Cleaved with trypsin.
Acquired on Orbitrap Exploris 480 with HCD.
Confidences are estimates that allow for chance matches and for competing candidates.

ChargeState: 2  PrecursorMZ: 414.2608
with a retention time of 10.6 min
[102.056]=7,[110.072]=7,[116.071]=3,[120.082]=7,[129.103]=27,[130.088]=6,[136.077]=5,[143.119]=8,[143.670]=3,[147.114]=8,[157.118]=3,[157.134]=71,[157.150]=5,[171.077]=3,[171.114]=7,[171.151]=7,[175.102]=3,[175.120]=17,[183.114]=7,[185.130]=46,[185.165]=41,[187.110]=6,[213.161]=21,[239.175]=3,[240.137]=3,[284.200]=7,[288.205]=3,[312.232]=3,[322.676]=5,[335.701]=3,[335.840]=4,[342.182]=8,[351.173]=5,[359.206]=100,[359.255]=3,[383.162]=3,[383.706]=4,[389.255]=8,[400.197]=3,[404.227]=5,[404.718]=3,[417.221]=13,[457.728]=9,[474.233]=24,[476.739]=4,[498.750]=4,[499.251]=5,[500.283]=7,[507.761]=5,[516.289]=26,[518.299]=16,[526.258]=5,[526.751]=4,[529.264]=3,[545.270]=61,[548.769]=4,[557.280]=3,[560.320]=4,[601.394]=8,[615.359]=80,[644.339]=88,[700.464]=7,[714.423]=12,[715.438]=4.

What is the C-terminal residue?
The residue is arginine (R).

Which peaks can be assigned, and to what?
y(1) at 175.120 | y(3) at 417.221 | y(4) at 516.289 | y(5) at 615.359 | y(6) at 714.423 | b(2) at 213.161 | b(3) at 312.232 | y(3)-NH3 at 400.197 | a(2) at 185.165

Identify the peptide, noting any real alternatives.
* LVVVQNR - 95%

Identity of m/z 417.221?
m/z 417.221 is y(3): the last 3 residues (QNR), charge 1+.